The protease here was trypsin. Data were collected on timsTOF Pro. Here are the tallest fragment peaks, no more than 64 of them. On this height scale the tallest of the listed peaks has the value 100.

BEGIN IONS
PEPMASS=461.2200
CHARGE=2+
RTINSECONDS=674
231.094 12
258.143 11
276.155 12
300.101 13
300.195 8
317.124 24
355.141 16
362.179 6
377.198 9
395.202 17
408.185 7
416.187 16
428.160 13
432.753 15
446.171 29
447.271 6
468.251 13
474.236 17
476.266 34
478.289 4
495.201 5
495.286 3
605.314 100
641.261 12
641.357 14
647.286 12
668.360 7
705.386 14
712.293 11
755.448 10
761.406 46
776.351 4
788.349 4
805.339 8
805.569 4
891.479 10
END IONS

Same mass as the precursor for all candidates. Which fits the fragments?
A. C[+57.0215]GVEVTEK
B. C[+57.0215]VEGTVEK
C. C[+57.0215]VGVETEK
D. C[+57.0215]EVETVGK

A: C[+57.0215]GVEVTEK. Matching b and y ions: 7 for A, 4 for B, 5 for C and 1 for D.

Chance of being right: 0.99
Peak identities: 276.155 y2, 377.198 y3, 476.266 y4, 605.314 y5, 761.406 y7, 317.124 b3, 446.171 b4, 258.143 y2-H2O, 428.160 b4-H2O